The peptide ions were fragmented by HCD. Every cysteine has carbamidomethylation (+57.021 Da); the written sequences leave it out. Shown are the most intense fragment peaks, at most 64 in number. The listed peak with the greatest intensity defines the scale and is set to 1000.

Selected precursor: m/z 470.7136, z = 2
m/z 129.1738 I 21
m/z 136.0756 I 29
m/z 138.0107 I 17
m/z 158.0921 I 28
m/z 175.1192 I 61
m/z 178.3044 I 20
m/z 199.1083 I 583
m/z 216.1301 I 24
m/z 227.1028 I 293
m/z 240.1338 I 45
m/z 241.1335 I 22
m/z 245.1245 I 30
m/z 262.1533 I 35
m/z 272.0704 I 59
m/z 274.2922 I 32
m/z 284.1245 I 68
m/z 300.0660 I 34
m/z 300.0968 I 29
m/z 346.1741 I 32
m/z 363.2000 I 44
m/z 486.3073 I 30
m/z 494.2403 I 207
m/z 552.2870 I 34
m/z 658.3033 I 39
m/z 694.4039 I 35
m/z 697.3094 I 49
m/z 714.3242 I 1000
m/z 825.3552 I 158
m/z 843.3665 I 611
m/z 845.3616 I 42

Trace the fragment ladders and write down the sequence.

For precursor m/z 470.7136 and charge 2+: neutral mass 939.413 Da.

y ions: C-terminus first, starting mass water plus a proton (19.018):
y1 175.1192: +156.1014 = R
y2 262.1533: +87.0341 = S
y3 363.2000: +101.0467 = T
y4 494.2403: +131.0403 = M
y6 714.3242: +220.0839 = tentatively G + Y, order unknown
y7 843.3665: +129.0423 = E
What remains between the final y ion and the whole peptide (MH+)? 97.05 = P

b fragments, read from the N-terminus, starting with one proton (1.007):
b2 227.1028: +226.0955 = tentatively E + P, order unknown
b3 284.1245: +57.0217 = G

Joining the ladders at b 284.1245 and y 494.2403: 163.06 = Y

Sequence matched: PEGYMTSR (theoretical mass 939.412 Da).

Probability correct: 99%
Assignments: y6 at 714.3242; y7 at 843.3665; a2 at 199.1083; b2 at 227.1028; y4 at 494.2403; y7-H2O at 825.3552; b3 at 284.1245; y1 at 175.1192; y3 at 363.2000; y2 at 262.1533; y3-NH3 at 346.1741; y2-NH3 at 245.1245; imm(Y) at 136.0756; y1-NH3 at 158.0921